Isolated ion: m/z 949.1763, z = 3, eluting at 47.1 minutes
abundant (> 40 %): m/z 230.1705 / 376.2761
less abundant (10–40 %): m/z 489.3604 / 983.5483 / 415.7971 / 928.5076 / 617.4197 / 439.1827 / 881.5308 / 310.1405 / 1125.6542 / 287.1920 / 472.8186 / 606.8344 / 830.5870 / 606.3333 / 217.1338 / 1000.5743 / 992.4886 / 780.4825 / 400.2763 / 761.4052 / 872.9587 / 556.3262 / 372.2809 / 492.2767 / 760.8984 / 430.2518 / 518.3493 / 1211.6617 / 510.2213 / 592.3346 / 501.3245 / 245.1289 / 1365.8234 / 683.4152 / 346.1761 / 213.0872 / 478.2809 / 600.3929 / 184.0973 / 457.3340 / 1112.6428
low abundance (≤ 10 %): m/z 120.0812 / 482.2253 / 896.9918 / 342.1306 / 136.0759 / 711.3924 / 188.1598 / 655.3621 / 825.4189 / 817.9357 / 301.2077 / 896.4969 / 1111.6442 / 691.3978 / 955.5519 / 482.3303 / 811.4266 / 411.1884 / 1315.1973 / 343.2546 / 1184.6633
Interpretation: (tmt)-LRPGSGGEK(succ)PPDEAPFTYQLK(tmt)
Match probability: 0.90
Mods: a TMT 6/10/11-plex tag on the N-terminus, succinylation on K9 and a TMT 6/10/11-plex tag on K21; Chemical formula: C123[13C]8H203N29[15N]2O39; Theoretical neutral mass: 2844.5064 Da; Mass error: +0.3 ppm; Cleavages seen: 11 of 20; Protein: Titin (Ttn, A2ASS6); Position in protein: 12880-12900; Taxon: Mus musculus; Residues the ladder does not order: R2-E8, P10-D12, P15-F16
Identified fragments: 230.17: whole tag, 376.28: y1, 489.36: y2, 983.55: b8, 617.42: y3, 439.18: internal PPDE, 881.53: y5, 310.14: internal PPD, 1125.65: y7, 606.83: b9 2+ isotope, 606.33: b9 2+, 780.48: y4, 761.41: b12 2+ isotope, 492.28: b8 2+, 760.90: b12 2+, 1211.66: b9, 510.22: internal PPDEA, 346.18: internal PFT, 600.39: y3-NH3, 120.08: immonium F, 342.13: internal PDE, 136.08: immonium Y, 825.42: b13 2+, 817.94: y12 2+, 955.55: a8, 482.33: b2-NH3, 343.25: b1

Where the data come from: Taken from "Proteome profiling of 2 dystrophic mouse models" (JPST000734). Derived from Mus musculus. Sample details: strain: C57BL/6 background; material: tibialis anterior muscle; health: mixed: healthy and Duchenne muscular dystrophy models; time: 16 weeks of age; multiplexed genotypes: wild type, mdx, mdx52 (3 mice each); fraction: IEF fraction 50. Enzyme used for proteolysis: trypsin. Instrument: Q Exactive, HCD.